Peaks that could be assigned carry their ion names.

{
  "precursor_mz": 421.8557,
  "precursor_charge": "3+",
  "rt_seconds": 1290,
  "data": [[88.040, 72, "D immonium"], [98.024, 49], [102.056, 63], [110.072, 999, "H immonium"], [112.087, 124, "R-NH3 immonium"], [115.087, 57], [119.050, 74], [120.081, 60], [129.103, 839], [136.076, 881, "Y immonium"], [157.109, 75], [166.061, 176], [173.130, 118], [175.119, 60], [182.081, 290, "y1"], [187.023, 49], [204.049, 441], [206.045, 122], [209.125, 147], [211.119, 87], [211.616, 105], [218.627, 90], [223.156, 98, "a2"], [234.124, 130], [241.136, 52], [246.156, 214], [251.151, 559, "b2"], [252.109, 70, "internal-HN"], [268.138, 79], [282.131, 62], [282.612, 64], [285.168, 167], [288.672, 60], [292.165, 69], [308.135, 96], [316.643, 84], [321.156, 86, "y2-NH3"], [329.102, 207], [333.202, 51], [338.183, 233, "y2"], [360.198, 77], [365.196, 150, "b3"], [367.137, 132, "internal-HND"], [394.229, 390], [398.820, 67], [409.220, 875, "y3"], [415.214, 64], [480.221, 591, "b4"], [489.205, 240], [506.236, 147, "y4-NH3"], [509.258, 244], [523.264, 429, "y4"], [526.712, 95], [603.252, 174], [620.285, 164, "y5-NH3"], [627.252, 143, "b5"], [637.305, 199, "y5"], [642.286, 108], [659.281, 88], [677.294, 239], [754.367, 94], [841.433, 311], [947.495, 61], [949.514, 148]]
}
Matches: {"LHNDM[Oxidation]NNARY": "99%"}
Formula: C51H78N18O18S | Monoisotopic mass: 1262.5462 Da | Precursor mass error: -0.7 ppm | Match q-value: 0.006 | Protein: COP9 signalosome complex subunit 8 (COPS8, Q99627) | Position in protein: 46-55 | Stretches of unproven order: L1-H2

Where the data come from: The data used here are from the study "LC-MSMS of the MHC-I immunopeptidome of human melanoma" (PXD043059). Sampled organism(s): Homo sapiens. Conditions of this sample: extract: MHC class I immunoprecipitated peptides. Digestion: none; peptides measured without protease treatment. Instrument used: orbitrap.